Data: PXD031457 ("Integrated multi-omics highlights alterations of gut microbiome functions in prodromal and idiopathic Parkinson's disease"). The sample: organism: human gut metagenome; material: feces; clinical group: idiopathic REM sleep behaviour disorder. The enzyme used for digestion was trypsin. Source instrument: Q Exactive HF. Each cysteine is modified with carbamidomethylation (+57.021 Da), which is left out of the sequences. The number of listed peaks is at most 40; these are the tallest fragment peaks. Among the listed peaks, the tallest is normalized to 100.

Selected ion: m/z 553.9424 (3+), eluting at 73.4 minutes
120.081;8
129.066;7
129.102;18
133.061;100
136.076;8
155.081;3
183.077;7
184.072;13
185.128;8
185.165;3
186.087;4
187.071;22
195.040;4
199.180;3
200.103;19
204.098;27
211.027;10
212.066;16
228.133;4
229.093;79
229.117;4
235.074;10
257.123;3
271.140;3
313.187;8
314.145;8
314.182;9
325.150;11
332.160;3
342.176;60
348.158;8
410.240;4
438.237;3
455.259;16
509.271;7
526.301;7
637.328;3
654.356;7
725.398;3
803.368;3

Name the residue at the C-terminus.
N, asparagine.

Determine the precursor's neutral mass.
The m/z less the proton mass (1.00728), all multiplied by 3, is 1658.805 Da.

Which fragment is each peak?
133.061: y1 +N
204.098: y2 +A
332.160: y3 +Q
229.093: b2 +NN
342.176: b3 +I
455.259: b4 +L
526.301: b5 +A
654.356: b6 +Q
725.398: b7 +A
186.087: y2-H2O
187.071: y2-NH3
314.145: y3-H2O
212.066: b2-NH3
325.150: b3-NH3
438.237: b4-NH3
509.271: b5-NH3
637.328: b6-NH3
314.182: a3
129.066: internal AG
185.128: internal LA
200.103: internal AQ
228.133: internal NI
235.074: internal SM[Oxidation]
257.123: internal QAG
271.140: internal AQA
313.187: internal LAQ
348.158: internal SM[Oxidation]L

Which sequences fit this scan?
NNILAQAGQSM[Oxidation]LAQAN
Confidence in the match: secure, 99%